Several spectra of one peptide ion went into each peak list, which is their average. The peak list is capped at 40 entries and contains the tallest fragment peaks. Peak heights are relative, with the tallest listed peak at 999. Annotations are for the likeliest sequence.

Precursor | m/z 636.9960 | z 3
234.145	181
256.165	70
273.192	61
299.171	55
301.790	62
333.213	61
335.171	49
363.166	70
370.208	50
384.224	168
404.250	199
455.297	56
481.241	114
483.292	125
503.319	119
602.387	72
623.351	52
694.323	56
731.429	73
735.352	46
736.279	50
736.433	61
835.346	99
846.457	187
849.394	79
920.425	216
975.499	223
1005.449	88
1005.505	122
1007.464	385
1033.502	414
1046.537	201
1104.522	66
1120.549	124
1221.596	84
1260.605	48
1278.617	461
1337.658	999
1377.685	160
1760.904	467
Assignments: 234.145 is y2, 333.213 is y3, 363.166 is internal-AGYA, 404.250 is y4, 503.319 is y5, 602.387 is y6, 731.429 is y7, 846.457 is y8, 975.499 is y9, 1046.537 is y10, 1337.658 is y13
Best match: C(+57.02)IVAKAGYAEDEVVAVSK (0.99)
Formula: C83H137N21O28S
Monoisotopic mass: 1907.9663 Da
Backbone bonds with an ion: 10 of 17
Taxon: Escherichia coli
Order not shown by the fragments: C1-K5, A6-Y8, S17-K18

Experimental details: Sample source (organism): Escherichia coli. The spectra were recorded with HCD fragmentation.